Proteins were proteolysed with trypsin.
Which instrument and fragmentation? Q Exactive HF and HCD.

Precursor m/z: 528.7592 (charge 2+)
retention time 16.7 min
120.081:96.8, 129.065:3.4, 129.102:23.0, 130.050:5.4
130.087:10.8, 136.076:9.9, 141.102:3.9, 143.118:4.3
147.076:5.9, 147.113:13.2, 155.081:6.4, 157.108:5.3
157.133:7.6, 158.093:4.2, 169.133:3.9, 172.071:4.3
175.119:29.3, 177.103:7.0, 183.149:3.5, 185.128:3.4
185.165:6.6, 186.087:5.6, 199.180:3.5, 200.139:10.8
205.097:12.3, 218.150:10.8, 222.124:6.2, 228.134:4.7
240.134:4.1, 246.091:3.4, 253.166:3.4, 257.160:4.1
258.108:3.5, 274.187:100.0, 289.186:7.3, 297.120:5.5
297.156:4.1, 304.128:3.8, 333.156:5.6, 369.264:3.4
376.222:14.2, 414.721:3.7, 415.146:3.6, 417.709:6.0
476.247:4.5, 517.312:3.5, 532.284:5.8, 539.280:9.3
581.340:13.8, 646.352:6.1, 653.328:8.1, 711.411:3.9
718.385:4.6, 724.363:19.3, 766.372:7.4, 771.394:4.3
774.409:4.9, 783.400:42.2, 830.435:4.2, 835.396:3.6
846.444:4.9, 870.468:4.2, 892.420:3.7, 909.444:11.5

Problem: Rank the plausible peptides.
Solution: FGQANYSAAK - firm, 99%

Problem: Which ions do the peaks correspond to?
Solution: 147.113 [y1], 218.150 [y2], 289.186 [y3], 376.222 [y4], 539.280 [y5], 653.328 [y6], 724.363 [y7], 909.444 [y9], 205.097 [b2], 333.156 [b3], 129.102 [y1-H2O], 130.087 [y1-NH3], 200.139 [y2-H2O], 835.396 [y8-NH3], 417.709 [y8-H2O²⁺], 892.420 [y9-NH3], 177.103 [a2], 120.081 [imm. F], 136.076 [imm. Y]

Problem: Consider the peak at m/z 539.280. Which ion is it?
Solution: Peak at m/z 539.280, assigned y5: the last 5 residues (YSAAK), charge 1+.

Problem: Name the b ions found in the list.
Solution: b2 and b3.